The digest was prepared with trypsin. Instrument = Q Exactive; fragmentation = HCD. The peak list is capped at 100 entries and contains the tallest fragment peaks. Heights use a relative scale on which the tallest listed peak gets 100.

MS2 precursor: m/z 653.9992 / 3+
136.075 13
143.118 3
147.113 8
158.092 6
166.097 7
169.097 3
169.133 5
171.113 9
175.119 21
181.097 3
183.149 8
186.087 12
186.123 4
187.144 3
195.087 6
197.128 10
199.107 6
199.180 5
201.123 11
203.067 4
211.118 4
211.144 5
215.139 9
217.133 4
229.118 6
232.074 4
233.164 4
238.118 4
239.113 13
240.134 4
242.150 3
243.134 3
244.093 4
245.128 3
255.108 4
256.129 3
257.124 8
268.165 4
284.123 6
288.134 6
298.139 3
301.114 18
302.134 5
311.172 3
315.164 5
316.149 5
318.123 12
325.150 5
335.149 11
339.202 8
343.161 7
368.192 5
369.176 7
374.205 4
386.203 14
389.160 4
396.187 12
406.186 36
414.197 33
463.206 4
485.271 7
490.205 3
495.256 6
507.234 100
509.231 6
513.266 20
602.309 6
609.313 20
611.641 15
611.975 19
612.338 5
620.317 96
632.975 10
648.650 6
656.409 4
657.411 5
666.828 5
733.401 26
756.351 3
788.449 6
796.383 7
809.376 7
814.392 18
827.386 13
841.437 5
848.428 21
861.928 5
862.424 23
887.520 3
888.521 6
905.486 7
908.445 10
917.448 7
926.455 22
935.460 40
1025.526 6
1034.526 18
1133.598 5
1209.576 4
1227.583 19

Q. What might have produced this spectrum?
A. GAGDLPTGSAVVSDILTACGR 0.99

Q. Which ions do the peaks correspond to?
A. 175.119 y1 | 335.149 y3 | 406.186 y4 | 507.234 y5 | 620.317 y6 | 733.401 y7 | 848.428 y8 | 935.460 y9 | 1034.526 y10 | 1133.598 y11 | 186.087 b3 | 301.114 b4 | 414.197 b5 | 756.351 b9 | 827.386 b10 | 926.455 b11 | 1025.526 b12 | 1227.583 b14 | 318.123 y3-NH3 | 389.160 y4-NH3 | 490.205 y5-NH3 | 602.309 y6-H2O | 917.448 y9-H2O | 396.187 b5-H2O | 809.376 b10-H2O | 908.445 b11-H2O | 1209.576 b14-H2O | 158.092 a3 | 386.203 a5 | 143.118 AV-CO internal | 171.113 AV internal | 181.097 PT-H2O internal | 183.149 LP-CO internal | 187.144 LT-CO internal | 197.128 LT-H2O internal | 199.107 PT internal | 201.123 DL-CO internal | 203.067 SD internal | 211.144 LP internal | 215.139 LT internal | 229.118 DL internal | 232.074 ACG internal | 238.118 PTG-H2O internal | 244.093 AGD internal | 256.129 PTG internal | 284.123 VSD-H2O internal | 298.139 SDI-H2O internal | 302.134 VSD internal | 315.164 GSAV internal | 316.149 SDI internal | 343.161 PTGS internal | 513.266 PTGSAV internal

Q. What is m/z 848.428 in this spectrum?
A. The identity of the m/z 848.428 peak is y8: the last 8 residues (DILTACGR), charge 1+.

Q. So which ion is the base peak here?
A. m/z: 507.234 | Ion: y5 | Description: the last 5 residues (TACGR), charge 1+

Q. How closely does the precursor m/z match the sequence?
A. Calculated m/z 653.9983 implies an error of +1.3 ppm.